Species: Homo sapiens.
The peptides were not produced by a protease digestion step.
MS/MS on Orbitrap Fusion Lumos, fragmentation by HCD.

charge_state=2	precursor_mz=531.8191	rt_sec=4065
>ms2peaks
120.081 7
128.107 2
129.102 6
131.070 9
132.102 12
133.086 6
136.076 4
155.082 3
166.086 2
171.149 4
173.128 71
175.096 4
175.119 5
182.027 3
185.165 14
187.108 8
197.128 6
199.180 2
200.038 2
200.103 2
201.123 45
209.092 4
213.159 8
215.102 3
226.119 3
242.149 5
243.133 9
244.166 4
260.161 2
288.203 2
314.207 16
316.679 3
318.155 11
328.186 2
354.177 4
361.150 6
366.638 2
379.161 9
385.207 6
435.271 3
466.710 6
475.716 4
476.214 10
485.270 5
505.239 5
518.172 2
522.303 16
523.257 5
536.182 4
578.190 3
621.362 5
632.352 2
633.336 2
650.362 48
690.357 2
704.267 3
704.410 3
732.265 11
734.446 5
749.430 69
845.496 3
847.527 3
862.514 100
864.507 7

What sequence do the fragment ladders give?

Given a precursor m/z of 531.8191 and a charge of 2+, the neutral mass equals 1061.624 Da.

Here is the y series, read from the C-terminus and starting from water plus a proton (19.018):
y1 175.119: +156.101 = R
y2 288.203: +113.084 = L/I
y3 435.271: +147.068 = F
y4 522.303: +87.032 = S
y5 650.362: +128.059 = Q
y6 749.430: +99.068 = V
y7 862.514: +113.084 = L/I
Step from the last y ion to MH+: 200.12 = tentatively L/I + S, or T + V, order unknown

b-ion series, N-terminus onward, starting at 1.007 (a proton):
b2 201.123: +200.116 = tentatively L/I + S, or T + V, order unknown
b3 314.207: +113.084 = L/I

Sequence with mass gaps: <gap 200.116>LVQSFLR. L = Leu or Ile.

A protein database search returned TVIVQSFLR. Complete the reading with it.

Gap 200.116 -> TV (200.116)
Its calculated mass is 1061.623 Da, and the precursor gives 1061.624.

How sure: 99%
Peak labels:
120.081 → immonium F
173.128 → a2+
175.119 → y1+
185.165 → int. VI-CO
201.123 → b2+
213.159 → int. VI
288.203 → y2+
314.207 → b3+
316.679 → y5-H2O++
435.271 → y3+
522.303 → y4+
632.352 → y5-H2O+
633.336 → y5-NH3+
650.362 → y5+
749.430 → y6+
862.514 → y7+